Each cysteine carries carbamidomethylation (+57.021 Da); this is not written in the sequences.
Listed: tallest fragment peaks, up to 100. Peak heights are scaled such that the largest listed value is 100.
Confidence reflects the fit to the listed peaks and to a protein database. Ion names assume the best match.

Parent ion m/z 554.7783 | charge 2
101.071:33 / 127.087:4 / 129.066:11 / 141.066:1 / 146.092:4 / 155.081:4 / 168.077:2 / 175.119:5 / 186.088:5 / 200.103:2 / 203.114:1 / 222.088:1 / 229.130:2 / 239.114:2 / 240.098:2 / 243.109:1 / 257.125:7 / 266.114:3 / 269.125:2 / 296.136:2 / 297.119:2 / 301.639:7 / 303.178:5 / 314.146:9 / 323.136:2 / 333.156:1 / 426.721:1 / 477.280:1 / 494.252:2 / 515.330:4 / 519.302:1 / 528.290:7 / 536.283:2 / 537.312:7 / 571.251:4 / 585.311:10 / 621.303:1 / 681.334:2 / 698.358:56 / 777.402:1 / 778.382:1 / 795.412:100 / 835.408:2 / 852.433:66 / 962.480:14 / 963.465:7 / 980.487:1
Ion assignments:
- 175.12: y1 +R
- 303.18: y3 +GA
- 528.29: y5 +PQ
- 585.31: y6 +G
- 698.36: y7 +P(+15.99)
- 795.41: y8 +P
- 852.43: y9 +G
- 426.72: y9++
- 980.49: y10 +Q
- 129.07: b2 +GA
- 257.13: b3 +Q
- 314.15: b4 +G
- 681.33: y7-NH3
- 778.38: y8-NH3
- 835.41: y9-NH3
- 963.47: y10-NH3
- 239.11: b3-H2O
- 240.10: b3-NH3
- 296.14: b4-H2O
- 297.12: b4-NH3
- 101.07: a2
- 229.13: a3
- 127.09: internal GP-CO
- 155.08: internal GP
- 186.09: internal QG
- 200.10: internal AQ
Peptide candidates: {"GAQGPP(+15.99)GPQGAR": 0.90}
Chemical formula: C45H73N17O16
Mass error: -0.1 ppm
Bond coverage: 8 of 11
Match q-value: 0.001

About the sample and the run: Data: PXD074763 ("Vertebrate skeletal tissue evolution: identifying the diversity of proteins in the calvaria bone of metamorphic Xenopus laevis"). The sample comes from Xenopus laevis. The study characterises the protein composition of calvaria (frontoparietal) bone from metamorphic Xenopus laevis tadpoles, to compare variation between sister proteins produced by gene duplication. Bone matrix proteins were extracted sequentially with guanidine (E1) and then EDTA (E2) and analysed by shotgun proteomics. Sample conditions: material: calvaria bone (frontoparietal); time: stage NF60 (metamorphic tadpole). For digestion, trypsin was used. MS used: Q Exactive HF-X. The software merged each recognised isotope cluster into one peak at charge 1.